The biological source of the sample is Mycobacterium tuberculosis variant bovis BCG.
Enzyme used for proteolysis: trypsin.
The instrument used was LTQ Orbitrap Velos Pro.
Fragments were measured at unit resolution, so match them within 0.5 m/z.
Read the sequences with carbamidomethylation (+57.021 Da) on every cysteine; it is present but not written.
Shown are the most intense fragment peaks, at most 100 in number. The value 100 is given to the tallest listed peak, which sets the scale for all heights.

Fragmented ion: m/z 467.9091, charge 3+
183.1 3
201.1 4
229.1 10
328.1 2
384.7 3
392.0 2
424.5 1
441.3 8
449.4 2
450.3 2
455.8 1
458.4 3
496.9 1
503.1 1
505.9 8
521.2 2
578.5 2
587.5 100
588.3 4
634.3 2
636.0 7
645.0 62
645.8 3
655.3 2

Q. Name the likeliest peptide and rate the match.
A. IDYELITQNHR
Est. probability: 0.99

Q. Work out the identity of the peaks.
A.
  587.5 y(9)²⁺
  645.0 y(10)²⁺
  229.1 b(2)
  441.3 y(7)²⁺
  505.9 y(8)²⁺
  201.1 a(2)
  384.7 y(6)²⁺
  328.1 y(5)²⁺
  578.5 y(9)-H2O²⁺
  655.3 y(5)
  634.3 b(5)
  521.2 b(4)

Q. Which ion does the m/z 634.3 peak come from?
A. The m/z 634.3 peak is b(5), meaning the first 5 residues (IDYEL), charge 1+.